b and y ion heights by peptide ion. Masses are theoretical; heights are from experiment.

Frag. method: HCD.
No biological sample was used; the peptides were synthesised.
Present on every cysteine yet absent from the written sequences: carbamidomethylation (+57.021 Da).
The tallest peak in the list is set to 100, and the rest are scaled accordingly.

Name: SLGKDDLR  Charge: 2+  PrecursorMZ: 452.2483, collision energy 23
BEGIN PEAKS
moz = 175.119; intensity = 5; ion = y1
moz = 201.123; intensity = 18; ion = b2
moz = 258.145; intensity = 4; ion = b3
moz = 288.203; intensity = 100; ion = y2
moz = 352.190; intensity = 47; ion = y6(2+)
moz = 403.230; intensity = 5; ion = y3
moz = 408.732; intensity = 11; ion = y7(2+)
moz = 501.267; intensity = 4; ion = b5
moz = 518.257; intensity = 14; ion = y4
moz = 616.294; intensity = 82; ion = b6
moz = 646.352; intensity = 5; ion = y5
moz = 703.373; intensity = 57; ion = y6
END PEAKS

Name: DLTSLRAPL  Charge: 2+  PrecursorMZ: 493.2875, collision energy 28
BEGIN PEAKS
moz = 132.102; intensity = 1; ion = y1
moz = 229.118; intensity = 39; ion = b2
moz = 229.155; intensity = 20; ion = y2
moz = 285.192; intensity = 1; ion = y5(2+)
moz = 300.192; intensity = 5; ion = y3
moz = 328.708; intensity = 1; ion = y6(2+)
moz = 330.166; intensity = 10; ion = b3
moz = 343.695; intensity = 1; ion = b6(2+)
moz = 379.232; intensity = 12; ion = y7(2+)
moz = 417.198; intensity = 1; ion = b4
moz = 427.740; intensity = 1; ion = b8(2+)
moz = 435.774; intensity = 1; ion = y8(2+)
moz = 456.293; intensity = 14; ion = y4
moz = 569.377; intensity = 25; ion = y5
moz = 656.409; intensity = 58; ion = y6
moz = 686.383; intensity = 5; ion = b6
moz = 757.457; intensity = 100; ion = y7
moz = 854.473; intensity = 1; ion = b8
END PEAKS

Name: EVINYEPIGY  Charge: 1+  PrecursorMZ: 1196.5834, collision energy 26
BEGIN PEAKS
moz = 182.081; intensity = 1; ion = y1
moz = 229.118; intensity = 3; ion = b2
moz = 239.103; intensity = 2; ion = y2
moz = 342.202; intensity = 3; ion = b3
moz = 352.187; intensity = 3; ion = y3
moz = 449.239; intensity = 100; ion = y4
moz = 456.245; intensity = 9; ion = b4
moz = 578.282; intensity = 15; ion = y5
moz = 619.309; intensity = 21; ion = b5
moz = 741.345; intensity = 3; ion = y6
moz = 748.351; intensity = 30; ion = b6
moz = 845.404; intensity = 4; ion = b7
moz = 855.388; intensity = 3; ion = y7
moz = 958.488; intensity = 5; ion = b8
moz = 968.472; intensity = 3; ion = y8
moz = 1015.509; intensity = 3; ion = b9
END PEAKS

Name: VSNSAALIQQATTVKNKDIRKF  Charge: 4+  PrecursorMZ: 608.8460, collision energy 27
BEGIN PEAKS
moz = 166.086; intensity = 100; ion = y1
moz = 187.108; intensity = 53; ion = b2
moz = 530.257; intensity = 14; ion = b6
moz = 559.653; intensity = 11; ion = y14(3+)
moz = 563.366; intensity = 24; ion = y4
moz = 597.348; intensity = 23; ion = y15(3+)
moz = 624.875; intensity = 11; ion = y10(2+)
moz = 635.042; intensity = 30; ion = y16(3+)
moz = 643.341; intensity = 27; ion = b7
moz = 658.721; intensity = 59; ion = y17(3+)
moz = 675.399; intensity = 55; ion = y11(2+)
moz = 682.400; intensity = 40; ion = y18(3+)
moz = 710.917; intensity = 72; ion = y12(2+)
moz = 711.411; intensity = 97; ion = y19(3+)
moz = 749.425; intensity = 88; ion = y20(3+)
moz = 756.425; intensity = 26; ion = b8
moz = 756.432; intensity = 26; ion = b21(3+)
moz = 774.946; intensity = 84; ion = y13(2+)
moz = 778.436; intensity = 100; ion = y21(3+)
moz = 838.976; intensity = 96; ion = y14(2+)
moz = 895.518; intensity = 90; ion = y15(2+)
moz = 952.060; intensity = 46; ion = y16(2+)
moz = 987.578; intensity = 53; ion = y17(2+)
moz = 1023.097; intensity = 26; ion = y18(2+)
END PEAKS

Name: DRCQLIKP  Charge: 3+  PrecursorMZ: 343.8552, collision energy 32
BEGIN PEAKS
moz = 116.071; intensity = 100; ion = y1
moz = 179.128; intensity = 6; ion = y3(2+)
moz = 244.166; intensity = 99; ion = y2
moz = 272.135; intensity = 77; ion = b2
moz = 357.250; intensity = 28; ion = y3
moz = 432.166; intensity = 66; ion = b3
moz = 560.225; intensity = 83; ion = b4
END PEAKS

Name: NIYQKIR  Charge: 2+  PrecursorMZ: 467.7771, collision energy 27
BEGIN PEAKS
moz = 175.119; intensity = 6; ion = y1
moz = 228.134; intensity = 24; ion = b2
moz = 272.682; intensity = 1; ion = y4(2+)
moz = 288.203; intensity = 4; ion = y2
moz = 354.214; intensity = 27; ion = y5(2+)
moz = 391.198; intensity = 4; ion = b3
moz = 410.756; intensity = 14; ion = y6(2+)
moz = 416.298; intensity = 9; ion = y3
moz = 519.256; intensity = 1; ion = b4
moz = 544.357; intensity = 21; ion = y4
moz = 647.351; intensity = 1; ion = b5
moz = 707.420; intensity = 100; ion = y5
moz = 760.435; intensity = 1; ion = b6
moz = 820.504; intensity = 1; ion = y6
END PEAKS